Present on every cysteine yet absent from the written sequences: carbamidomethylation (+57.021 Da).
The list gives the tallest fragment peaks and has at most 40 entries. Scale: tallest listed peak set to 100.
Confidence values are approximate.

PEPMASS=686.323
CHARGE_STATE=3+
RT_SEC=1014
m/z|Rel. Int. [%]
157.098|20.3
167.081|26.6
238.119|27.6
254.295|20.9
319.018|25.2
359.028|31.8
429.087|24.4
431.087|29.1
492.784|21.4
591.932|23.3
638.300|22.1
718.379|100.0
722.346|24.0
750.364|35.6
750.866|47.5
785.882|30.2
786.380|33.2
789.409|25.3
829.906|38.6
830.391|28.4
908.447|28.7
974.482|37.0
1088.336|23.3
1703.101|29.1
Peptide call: GSPSASAGPENQGGAAPHTHAR, 60%
Interpreted peaks:
718.379 y6
750.364 y15++
785.882 y16++
750.866 y15++ M+1
786.380 y16++ M+1

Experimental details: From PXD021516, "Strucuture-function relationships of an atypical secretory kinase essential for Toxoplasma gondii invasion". Sample species: Toxoplasma gondii GT1. Digestion was done with trypsin. Mass spectrometer used: Q Exactive Plus.